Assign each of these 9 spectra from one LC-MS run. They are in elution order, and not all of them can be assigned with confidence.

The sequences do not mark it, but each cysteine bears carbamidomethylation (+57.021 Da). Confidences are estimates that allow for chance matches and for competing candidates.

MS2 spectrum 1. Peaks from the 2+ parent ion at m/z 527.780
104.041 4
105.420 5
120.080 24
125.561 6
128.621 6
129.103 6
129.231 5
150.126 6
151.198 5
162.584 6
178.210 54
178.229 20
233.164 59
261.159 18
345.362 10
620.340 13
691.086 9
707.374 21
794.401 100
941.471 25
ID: LFSSK(gg)SSGK
Chance of being right: 99%
Not ruled out: none in contention
Explained intensity: 66% | Bonds covered: 4 of 8
Marked peaks: 120.080 is imm(F), 129.103 is y1-18, 233.164 is a2, 261.159 is b2, 620.340 is y5, 707.374 is y6, 794.401 is y7, 941.471 is y8

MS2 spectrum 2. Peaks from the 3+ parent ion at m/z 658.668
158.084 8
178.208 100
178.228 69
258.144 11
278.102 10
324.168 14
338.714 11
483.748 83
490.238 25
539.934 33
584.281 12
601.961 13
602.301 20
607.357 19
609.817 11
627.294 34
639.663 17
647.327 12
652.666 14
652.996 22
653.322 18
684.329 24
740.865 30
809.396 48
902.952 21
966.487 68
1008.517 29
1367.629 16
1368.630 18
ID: GISVHISNAEPK(gg)HNSNR
Chance of being right: 90%
Not ruled out: none in contention
Explained intensity: 58% | Bonds covered: 8 of 16
Marked peaks: 258.144 is b3, 324.168 is SVH internal, 483.748 is y7^2+, 490.238 is y4, 607.357 is b6, 627.294 is y5, 639.663 is y16^3+, 652.666 is precursor-18^3+, 652.996 is precursor-17^3+, 684.329 is y11^2+, 740.865 is y12^2+, 809.396 is y13^2+, 966.487 is y7, 1008.517 is b10, 1367.629 is y11, 1368.630 is y11 isotope

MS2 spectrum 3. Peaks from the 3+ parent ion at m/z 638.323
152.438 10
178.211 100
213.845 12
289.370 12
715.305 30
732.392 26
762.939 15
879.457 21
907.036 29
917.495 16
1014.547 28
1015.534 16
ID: HGDEIYIAPSGVQK(gg)ER
Chance of being right: 60%
Not ruled out: other [40%]
Marked peaks: 715.305 is b6, 879.457 is y15-18^2+, 917.495 is y7, 1014.547 is y8

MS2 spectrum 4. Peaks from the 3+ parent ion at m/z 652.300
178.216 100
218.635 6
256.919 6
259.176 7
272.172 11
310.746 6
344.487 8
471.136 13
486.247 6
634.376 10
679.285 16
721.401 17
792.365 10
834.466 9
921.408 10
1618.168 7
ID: TDK(gg)TMTELEIDM(ox)NQR
Chance of being right: 60%
Not ruled out: other [40%]
Marked peaks: 679.285 is y5, 792.365 is b6, 921.408 is b7

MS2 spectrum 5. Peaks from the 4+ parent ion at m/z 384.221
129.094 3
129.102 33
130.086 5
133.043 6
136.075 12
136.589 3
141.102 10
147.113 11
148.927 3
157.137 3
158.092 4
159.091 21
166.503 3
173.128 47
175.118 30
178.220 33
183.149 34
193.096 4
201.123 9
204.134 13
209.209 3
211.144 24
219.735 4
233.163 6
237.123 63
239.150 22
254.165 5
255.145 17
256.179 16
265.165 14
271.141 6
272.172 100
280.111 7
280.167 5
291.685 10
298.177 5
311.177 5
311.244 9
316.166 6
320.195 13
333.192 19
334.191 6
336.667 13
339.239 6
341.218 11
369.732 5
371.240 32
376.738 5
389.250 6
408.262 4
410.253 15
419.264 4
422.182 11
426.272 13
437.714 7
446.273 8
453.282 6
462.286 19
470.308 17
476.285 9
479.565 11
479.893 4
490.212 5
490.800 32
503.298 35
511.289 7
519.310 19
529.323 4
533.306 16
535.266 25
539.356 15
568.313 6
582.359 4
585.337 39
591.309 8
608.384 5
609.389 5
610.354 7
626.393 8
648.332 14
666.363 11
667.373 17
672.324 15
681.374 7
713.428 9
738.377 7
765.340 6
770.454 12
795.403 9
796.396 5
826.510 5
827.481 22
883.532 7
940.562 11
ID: TVKPLSLFDSK(gg)GK
Chance of being right: 99%
Not ruled out: none in contention
Explained intensity: 19% | Bonds covered: 10 of 12
Marked peaks: 129.102 is y1-18, 130.086 is y1-17, 147.113 is y1, 173.128 is a2, 201.123 is b2, 204.134 is y2, 334.191 is y11^4+, 408.262 is b4-18, 426.272 is b4, 446.273 is y3, 533.306 is y4, 539.356 is b5, 608.384 is b6-18, 626.393 is b6, 648.332 is y5, 667.373 is y11^2+, 795.403 is y6
Apparently also in the isolation window: VRPGFCFHLCSR, charge 4, m/z 384.69; its peaks: 175.118 is y1, 256.179 is b2, 410.253 is b4, 422.182 is y3, 535.266 is y4, 672.324 is y5

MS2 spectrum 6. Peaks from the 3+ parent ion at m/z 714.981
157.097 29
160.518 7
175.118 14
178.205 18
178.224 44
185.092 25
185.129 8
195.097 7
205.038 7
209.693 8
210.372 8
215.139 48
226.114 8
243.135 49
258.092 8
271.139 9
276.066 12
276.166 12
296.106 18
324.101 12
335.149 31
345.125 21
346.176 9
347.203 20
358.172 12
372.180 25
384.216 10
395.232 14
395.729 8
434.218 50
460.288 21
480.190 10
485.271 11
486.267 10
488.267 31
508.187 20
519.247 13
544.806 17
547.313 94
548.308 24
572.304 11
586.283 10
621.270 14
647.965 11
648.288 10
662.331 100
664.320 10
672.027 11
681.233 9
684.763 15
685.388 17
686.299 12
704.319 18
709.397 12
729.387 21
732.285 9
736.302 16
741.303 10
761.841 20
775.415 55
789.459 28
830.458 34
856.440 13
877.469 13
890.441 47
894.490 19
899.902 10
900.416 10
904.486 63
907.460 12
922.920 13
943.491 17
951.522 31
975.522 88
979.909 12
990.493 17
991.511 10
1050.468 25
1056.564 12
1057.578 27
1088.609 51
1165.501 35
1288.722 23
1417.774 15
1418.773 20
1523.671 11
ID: SPCYIDK(gg)DCDLDIVCR
Chance of being right: 99%
Not ruled out: none in contention
Explained intensity: 32% | Bonds covered: 13 of 15
Marked peaks: 157.097 is a2, 175.118 is y1, 185.092 is b2, 335.149 is y2, 345.125 is b3, 434.218 is y3, 480.190 is a4, 508.187 is b4, 586.283 is IDK(gg)D internal, 621.270 is b5, 662.331 is y5, 684.763 is b10^2+, 704.319 is y10^2+, 736.302 is b6, 741.303 is b11^2+, 761.841 is y11^2+, 775.415 is y6, 890.441 is y7, 899.902 is y13^2+, 979.909 is y14^2+, 1050.468 is y8, 1165.501 is y9

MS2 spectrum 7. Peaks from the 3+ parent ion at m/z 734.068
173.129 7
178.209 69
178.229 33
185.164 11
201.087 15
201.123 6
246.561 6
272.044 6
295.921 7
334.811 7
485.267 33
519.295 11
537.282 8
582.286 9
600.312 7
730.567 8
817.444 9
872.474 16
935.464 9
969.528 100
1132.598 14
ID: EALSQALK(gg)LYPGNQVLWR
Chance of being right: 60%
Not ruled out: other [40%]
Marked peaks: 173.129 is LS-28 internal, 201.087 is b2, 201.123 is LS internal, 485.267 is y8^2+, 519.295 is K(gg)LY internal, 582.286 is b6-18, 872.474 is y7, 969.528 is y8, 1132.598 is y9

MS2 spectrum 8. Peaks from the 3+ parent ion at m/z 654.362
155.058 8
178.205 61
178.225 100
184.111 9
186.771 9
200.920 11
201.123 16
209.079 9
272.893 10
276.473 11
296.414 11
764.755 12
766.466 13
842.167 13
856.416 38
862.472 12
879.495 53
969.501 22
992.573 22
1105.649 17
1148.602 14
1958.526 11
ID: DIK(gg)GDNVLINTFSGLLK
Chance of being right: 60%
Not ruled out: other [40%]
Marked peaks: 201.123 is a2, 856.416 is b7, 862.472 is y8-17, 879.495 is y8, 969.501 is b8, 992.573 is y9

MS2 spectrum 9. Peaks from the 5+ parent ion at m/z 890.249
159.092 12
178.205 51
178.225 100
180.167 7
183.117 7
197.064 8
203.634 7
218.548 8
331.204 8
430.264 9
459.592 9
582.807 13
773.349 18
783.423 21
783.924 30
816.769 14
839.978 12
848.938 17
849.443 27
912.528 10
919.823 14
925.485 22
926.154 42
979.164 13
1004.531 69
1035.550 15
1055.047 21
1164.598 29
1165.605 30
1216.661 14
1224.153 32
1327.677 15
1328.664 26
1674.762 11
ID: NPFHLELALEYWCPTEPLQTPTIMGSYLGVAHQRPPQR
Chance of being right: 60%
Not ruled out: other [40%]
Marked peaks: 159.092 is imm(W), 582.807 is b10^2+, 783.423 is y14^2+, 783.924 is y14^2+ isotope, 848.938 is y15^2+, 849.443 is y15^2+ isotope, 925.485 is y25^3+, 1004.531 is y18^2+, 1035.550 is b9, 1055.047 is y19^2+, 1164.598 is b10, 1165.605 is b10 isotope, 1224.153 is y22^2+, 1327.677 is b11

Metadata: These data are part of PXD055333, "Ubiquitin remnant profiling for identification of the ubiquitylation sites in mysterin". This sample is of Homo sapiens origin. Conditions of this sample: strain: HEK293T; material: cells; genotype: mysterin RING finger mutant (H4014N) overexpression; extract: K-ε-GG ubiquitin remnant peptide enrichment. Protease for the digest: trypsin. Precursors were fragmented using HCD; instrument: Orbitrap Fusion Lumos.